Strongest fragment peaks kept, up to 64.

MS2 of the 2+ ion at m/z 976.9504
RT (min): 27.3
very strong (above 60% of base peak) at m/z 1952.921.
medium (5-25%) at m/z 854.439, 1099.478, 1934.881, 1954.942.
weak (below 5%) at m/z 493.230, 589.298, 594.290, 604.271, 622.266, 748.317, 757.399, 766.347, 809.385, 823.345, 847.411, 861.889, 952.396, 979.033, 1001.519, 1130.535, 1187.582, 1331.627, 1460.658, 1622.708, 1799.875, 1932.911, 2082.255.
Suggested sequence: ETYVEGSGEFPPAGDEIR, confident
Mods: none
Monoisotopic mass: 1951.8800 Da
Mass error: +3.2 ppm
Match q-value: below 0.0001
Stretches of unproven order: E1-T2, Y3-V4, G6-S7, P12-A13, G14-R18
Assigned peaks:
ion	m/z
y5	589.30
y7 +PA	757.40
y8 +P	854.44
y9 +F	1001.52
y10 +E	1130.54
y11 +G	1187.58
y11(2+)	594.29
y13 +GS	1331.63
y14 +E	1460.66
y16(2+) +YV	861.89
b4	493.23
b5 +E	622.27
b8 +GSG	823.35
b9 +E	952.40
b10 +F	1099.48
b5-H2O	604.27
b7-H2O	748.32

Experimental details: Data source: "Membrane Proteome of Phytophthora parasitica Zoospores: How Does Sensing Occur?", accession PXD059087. The sample is from Phytophthora nicotianae. The sample: material: zoospore flagella membrane fraction; time: zoospore stage; medium: V8 liquid medium, then 2% water agar for 7 days, zoospores released in water; extract: membrane-enriched (Mem-PER), SDS-PAGE gel band in-gel tryptic digest. Protease used: trypsin. MS instrument: timsTOF Pro.